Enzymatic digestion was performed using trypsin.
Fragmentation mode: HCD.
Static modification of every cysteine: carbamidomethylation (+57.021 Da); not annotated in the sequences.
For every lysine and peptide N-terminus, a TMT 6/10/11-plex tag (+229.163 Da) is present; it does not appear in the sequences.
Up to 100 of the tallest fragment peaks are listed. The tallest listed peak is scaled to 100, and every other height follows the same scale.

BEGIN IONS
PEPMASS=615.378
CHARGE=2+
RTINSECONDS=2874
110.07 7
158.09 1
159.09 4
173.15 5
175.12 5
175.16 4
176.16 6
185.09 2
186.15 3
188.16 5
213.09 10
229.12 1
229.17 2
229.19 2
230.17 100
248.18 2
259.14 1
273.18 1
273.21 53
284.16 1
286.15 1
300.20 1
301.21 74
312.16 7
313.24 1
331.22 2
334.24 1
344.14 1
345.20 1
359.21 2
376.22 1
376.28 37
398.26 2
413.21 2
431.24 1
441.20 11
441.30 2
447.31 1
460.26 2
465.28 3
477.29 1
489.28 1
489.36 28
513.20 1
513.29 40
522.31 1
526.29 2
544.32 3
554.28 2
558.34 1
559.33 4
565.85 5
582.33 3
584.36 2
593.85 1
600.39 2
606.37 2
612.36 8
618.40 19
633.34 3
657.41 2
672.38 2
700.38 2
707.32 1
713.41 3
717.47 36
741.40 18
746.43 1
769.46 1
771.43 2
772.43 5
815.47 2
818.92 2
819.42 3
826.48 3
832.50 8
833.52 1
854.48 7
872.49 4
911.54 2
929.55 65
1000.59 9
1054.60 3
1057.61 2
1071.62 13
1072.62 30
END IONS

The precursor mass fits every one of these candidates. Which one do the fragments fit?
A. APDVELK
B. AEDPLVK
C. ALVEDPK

Result: A, APDVELK.

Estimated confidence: 99%
Matched peaks:
  185.09 int PD-CO
  213.09 int PD
  229.12 int VE
  230.17 intact tag
  273.21 a1
  301.21 b1
  312.16 int PDV
  344.14 int DVE
  376.28 y1
  398.26 b2
  441.20 int PDVE
  465.28 y6^2
  489.36 y2
  513.29 b3
  554.28 int PDVEL
  584.36 a4
  600.39 y3-H2O
  606.37 p-H2O^2
  612.36 b4
  618.40 y3
  713.41 a5
  717.47 y4
  741.40 b5
  815.47 y5-NH3
  832.50 y5
  854.48 b6
  911.54 y6-H2O
  929.55 y6